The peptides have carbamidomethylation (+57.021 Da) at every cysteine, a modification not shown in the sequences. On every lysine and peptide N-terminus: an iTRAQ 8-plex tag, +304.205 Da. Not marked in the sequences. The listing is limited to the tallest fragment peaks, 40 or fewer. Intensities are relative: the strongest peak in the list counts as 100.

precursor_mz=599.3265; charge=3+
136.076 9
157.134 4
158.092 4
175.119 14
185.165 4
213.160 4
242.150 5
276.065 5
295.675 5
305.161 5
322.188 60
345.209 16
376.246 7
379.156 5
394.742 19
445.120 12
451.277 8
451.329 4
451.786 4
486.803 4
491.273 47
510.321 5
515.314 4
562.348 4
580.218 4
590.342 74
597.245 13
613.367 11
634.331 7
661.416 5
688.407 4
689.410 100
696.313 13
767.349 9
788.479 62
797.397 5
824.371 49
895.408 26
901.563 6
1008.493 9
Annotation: 175.119 y1 +R, 322.188 y2 +F, 597.245 y4 +CD, 696.313 y5 +V, 767.349 y6 +A, 824.371 y7 +G, 895.408 y8 +A, 1008.493 y9 +L, 376.246 b1 +A, 491.273 b2 +D, 590.342 b3 +V, 689.410 b4 +V, 788.479 b5 +V, 901.563 b6 +L, 158.092 y1-NH3, 305.161 y2-NH3, 580.218 y4-NH3, 562.348 a3, 661.416 a4, 185.165 internal-VL-CO, 213.160 internal-VL, 242.150 internal-LAG, 276.065 internal-CD
Matches:
1. ADVVVLAGAVCDFR (secure, 99%)
Formula: C72[13C]7H130N21[15N]O23S | Calculated monoisotopic mass: 1794.9605 Da | Explained intensity: 81% | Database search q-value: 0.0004

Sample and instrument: The specimen is from Rattus rattus. Proteins were proteolysed with trypsin. Precursors were fragmented using HCD; instrument: LTQ Orbitrap Velos.